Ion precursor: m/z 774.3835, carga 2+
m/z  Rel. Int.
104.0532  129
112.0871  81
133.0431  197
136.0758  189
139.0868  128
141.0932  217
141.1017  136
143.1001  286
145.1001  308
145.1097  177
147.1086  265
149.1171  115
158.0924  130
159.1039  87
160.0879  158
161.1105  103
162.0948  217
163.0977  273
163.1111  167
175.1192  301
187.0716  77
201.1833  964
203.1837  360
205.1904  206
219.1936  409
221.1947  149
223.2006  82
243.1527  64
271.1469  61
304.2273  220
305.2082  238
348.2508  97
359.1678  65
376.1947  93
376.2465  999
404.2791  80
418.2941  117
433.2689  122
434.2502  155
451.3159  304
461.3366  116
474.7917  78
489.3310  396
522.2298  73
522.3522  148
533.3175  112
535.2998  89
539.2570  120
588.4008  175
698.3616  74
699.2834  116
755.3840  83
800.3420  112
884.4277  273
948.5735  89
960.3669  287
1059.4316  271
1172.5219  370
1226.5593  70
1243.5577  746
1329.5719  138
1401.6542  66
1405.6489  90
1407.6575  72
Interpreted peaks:
112.0871  immonium R-NH3
133.0431  immonium C(cam)
136.0758  immonium Y
158.0924  y1-NH3+
175.1192  y1+
348.2508  a1+
359.1678  y4-NH3+
376.1947  y4+
376.2465  b1+
461.3366  a2+
489.3310  b2+
522.2298  y5-NH3+
539.2570  y5+
588.4008  b3+
699.2834  y6+
800.3420  y7+
960.3669  y8+
1059.4316  y9+
1172.5219  y10+
Interpretation: [+304.2054]-ALVC[+57.0215]TC[+57.0215]YGGSR (0.99)
PTMs: an iTRAQ 8-plex tag on the N-terminus, carbamidomethylation on C4 and carbamidomethylation on C6; Elemental formula: C57[13C]7H106N19[15N]O20S2; Mass error: -0.9 ppm; Source protein: Fibronectin (FN1, P02751); Residues: 73-83; Neutral mass: 1546.752 Da; Specificity: one end was not made by the enzyme

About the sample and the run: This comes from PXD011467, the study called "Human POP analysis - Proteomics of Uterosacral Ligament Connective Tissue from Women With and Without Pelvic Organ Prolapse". The sample derives from Homo sapiens. Sample conditions: material: uterosacral ligament connective tissue. Protease for the digest: trypsin. Spectrometer: Q Exactive.